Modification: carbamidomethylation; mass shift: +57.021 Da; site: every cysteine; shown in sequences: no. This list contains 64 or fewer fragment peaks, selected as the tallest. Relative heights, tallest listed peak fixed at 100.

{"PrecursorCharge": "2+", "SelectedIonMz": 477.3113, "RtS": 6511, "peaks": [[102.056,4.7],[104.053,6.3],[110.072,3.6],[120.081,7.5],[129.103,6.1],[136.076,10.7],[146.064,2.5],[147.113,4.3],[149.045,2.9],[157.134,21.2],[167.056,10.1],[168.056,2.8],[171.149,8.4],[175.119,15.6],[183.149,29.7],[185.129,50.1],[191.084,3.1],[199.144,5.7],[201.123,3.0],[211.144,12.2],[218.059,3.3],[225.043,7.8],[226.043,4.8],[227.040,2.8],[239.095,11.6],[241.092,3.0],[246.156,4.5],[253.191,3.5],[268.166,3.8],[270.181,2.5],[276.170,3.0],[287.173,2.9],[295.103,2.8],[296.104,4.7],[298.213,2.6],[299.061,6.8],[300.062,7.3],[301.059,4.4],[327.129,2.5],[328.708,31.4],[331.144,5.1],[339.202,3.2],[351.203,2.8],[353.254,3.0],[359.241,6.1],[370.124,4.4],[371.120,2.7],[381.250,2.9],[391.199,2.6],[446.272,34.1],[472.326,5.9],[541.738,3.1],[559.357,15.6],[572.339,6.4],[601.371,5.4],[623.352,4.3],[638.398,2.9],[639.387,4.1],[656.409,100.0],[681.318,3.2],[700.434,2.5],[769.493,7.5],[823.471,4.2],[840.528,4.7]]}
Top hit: LAIPIGLTR
Confidence in the match: very strong
Modifications: none | Elemental formula: C44H80N12O11 | Error: +1.1 ppm | Share of listed intensity explained: 61% | Backbone bonds with an ion: 7 of 8 | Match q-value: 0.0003 | Neutral mass: 952.608 Da
Annotated peaks: y1+ +R (175.119), y2+ +T (276.170), y4+ +GL (446.272), y5+ +I (559.357), y6+ +P (656.409), y6++ (328.708), y7+ +I (769.493), y8+ +A (840.528), b2+ +LA (185.129), b3+ +I (298.213), y6-H2O+ (638.398), y6-NH3+ (639.387), a2+ (157.134), internal IP-CO (183.149), internal IP (211.144), internal PIG (268.166), internal IPIG (381.250)

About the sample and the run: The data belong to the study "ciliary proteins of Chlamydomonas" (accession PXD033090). Organism: Chlamydomonas reinhardtii. Sample conditions: strain: 21gr (CC-1690, mt+); genotype: wild type; material: cilia. The digesting enzyme was trypsin. Instrument: Q Exactive HF, HCD.